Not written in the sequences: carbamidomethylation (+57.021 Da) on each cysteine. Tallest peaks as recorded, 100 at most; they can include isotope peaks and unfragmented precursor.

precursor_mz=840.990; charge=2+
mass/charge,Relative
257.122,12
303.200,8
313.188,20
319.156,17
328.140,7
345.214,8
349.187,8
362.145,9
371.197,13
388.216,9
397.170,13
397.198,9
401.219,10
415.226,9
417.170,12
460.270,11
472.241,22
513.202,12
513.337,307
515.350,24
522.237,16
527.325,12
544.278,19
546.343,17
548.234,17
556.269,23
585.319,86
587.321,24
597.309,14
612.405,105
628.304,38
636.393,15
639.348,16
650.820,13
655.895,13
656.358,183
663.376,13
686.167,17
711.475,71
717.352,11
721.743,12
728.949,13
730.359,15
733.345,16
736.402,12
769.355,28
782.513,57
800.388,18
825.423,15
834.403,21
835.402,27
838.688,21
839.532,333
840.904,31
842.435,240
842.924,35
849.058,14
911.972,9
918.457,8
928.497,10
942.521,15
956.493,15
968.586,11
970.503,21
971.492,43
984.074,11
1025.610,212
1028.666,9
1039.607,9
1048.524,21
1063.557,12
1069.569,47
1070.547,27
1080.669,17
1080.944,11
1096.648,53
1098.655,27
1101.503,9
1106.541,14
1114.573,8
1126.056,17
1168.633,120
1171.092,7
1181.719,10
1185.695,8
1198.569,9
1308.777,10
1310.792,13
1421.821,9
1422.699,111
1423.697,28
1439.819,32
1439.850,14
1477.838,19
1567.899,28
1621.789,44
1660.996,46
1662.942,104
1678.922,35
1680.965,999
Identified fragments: 303.200 [y3+], 513.337 [y5+], 612.405 [y6+], 711.475 [y7+], 782.513 [y8+], 1025.610 [y10+], 1096.648 [y11+], 1310.792 [y12+], 655.895 [y12++], 1439.819 [y13+], 1567.899 [y14+], 371.197 [b3+], 585.319 [b4+], 656.358 [b5+], 970.503 [b8+], 1069.569 [b9+], 1168.633 [b10+], 1477.838 [b13+], 1421.821 [y13-H2O+], 825.423 [b6-NH3+], 1680.965 [prec+], 472.241 [internal-QEK[+86.0368]]
Rank 1: LQEK[+86.0368]AWGAVVPLVGK
Posterior probability: 90%
Bonds covered: 11 of 14 | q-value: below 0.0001 | Neutral mass: 1679.965 Da | Order taken from the database: W6-G7, P11-L12, G14-K15

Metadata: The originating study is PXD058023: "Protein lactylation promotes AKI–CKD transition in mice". The sample was obtained from Mus musculus. Conditions of this sample: material: kidney. The digest was prepared with trypsin. Note that the instrument was timsTOF Pro. Processing: isotope clusters collapsed and converted to charge 1; other peaks left as measured.